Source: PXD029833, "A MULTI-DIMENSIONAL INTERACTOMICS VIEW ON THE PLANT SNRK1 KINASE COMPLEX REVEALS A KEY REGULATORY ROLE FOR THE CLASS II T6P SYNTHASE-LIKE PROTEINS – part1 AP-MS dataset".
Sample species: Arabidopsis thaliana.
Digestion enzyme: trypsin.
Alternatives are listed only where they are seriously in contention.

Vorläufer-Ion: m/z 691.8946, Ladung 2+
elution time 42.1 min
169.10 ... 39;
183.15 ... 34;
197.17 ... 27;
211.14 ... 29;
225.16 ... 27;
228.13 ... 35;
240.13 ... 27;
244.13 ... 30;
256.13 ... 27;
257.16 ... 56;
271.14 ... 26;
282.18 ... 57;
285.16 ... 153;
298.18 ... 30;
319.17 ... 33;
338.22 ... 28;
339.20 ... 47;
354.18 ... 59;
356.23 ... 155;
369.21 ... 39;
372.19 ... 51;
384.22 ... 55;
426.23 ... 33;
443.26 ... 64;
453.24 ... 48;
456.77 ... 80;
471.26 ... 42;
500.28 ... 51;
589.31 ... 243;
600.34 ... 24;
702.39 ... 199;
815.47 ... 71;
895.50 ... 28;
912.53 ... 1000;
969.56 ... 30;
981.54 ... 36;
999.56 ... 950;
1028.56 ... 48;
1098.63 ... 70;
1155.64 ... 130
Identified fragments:
y3 319.17
y6 589.31
y7 702.39
y8 815.47
y9 912.53
y9^2 456.77
y10 999.56
y10^2 500.28
y11 1098.63
y12 1155.64
b3 228.13
b4 285.16
b5 384.22
b6 471.26
y9-17 895.50
y10-18 981.54
b6-18 453.24
a4 257.16
a5 356.23
a6 443.26
internal-PI-28 183.15
internal-PI 211.14
internal-GVS 244.13
internal-GNV 271.14
internal-SPI 298.18
Peptide: GGLGVSPILGNVGSR (90%)
Mods: none; Molecular formula: C59H103N19O19; Intensity explained: 87%; Bonds covered: 8 of 14; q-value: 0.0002; Precursor neutral mass: 1381.775 Da; Stretches of unproven order: G1-L3, G10-V12, G13-R15